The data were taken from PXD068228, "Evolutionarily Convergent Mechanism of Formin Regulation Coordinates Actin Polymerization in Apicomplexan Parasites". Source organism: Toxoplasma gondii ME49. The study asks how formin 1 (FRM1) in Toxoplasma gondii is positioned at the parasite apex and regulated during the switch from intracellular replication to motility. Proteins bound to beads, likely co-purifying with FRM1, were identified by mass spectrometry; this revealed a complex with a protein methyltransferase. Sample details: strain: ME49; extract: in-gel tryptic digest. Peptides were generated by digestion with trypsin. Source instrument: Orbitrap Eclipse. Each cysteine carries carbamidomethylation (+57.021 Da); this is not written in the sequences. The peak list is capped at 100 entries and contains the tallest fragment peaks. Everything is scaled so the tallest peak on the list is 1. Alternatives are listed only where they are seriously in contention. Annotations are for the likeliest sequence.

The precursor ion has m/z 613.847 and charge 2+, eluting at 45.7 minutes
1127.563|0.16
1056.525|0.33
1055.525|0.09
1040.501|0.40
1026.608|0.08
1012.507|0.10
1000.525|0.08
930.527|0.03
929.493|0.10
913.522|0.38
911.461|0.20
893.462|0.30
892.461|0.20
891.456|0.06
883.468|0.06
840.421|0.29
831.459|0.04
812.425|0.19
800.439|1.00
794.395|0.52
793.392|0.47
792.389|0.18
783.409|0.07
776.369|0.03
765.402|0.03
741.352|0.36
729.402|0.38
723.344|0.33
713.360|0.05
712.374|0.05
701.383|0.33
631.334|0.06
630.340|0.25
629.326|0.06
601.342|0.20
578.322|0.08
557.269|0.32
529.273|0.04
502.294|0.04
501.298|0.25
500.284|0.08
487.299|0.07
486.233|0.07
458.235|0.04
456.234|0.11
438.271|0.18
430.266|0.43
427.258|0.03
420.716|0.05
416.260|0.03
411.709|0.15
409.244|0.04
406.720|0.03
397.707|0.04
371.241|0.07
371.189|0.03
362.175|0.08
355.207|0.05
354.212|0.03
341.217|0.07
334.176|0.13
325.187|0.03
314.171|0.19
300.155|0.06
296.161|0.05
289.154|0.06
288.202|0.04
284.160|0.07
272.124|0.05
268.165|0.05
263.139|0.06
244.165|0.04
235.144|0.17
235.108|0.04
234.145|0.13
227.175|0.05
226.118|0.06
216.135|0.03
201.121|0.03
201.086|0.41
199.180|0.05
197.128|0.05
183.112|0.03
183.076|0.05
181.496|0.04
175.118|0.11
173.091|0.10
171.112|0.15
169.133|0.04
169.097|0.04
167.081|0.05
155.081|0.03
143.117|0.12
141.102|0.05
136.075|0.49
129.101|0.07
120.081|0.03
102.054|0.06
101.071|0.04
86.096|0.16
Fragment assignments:
y1 +R 175.12
y2 +L 288.20
y3 +Q 416.26
y4 +A 487.30
y5 +N 601.34
y6 +Q 729.40
y7 +A 800.44
y8 +L 913.52
y9 +L 1026.61
b2 +EA 201.09
b3 +L 314.17
b4 +L 427.26
y6-NH3 712.37
y7-NH3 783.41
b2-H2O 183.08
b3-H2O 296.16
b4-H2O 409.24
b8-NH3 794.40
a1 102.05
a2 173.09
Imm-L/I 86.10
Imm-Q 101.07
First choice: EALLAQNAQLR
How sure: confident, 99%
Molecular formula: C52H91N17O17; Cleavages seen: 9 of 10; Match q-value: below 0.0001; Organism: Toxoplasma gondii; Residues the ladder does not order: E1-A2
Probable co-eluting peptide: REEAAPSVAEVAEAPVSK (3+), giving y2 234.15, y4 430.27, b4 486.23, b5 557.27, y7 701.38, b7 741.35, b8 840.42, b9 911.46, y9 929.49, y10 1000.53, b10 1040.50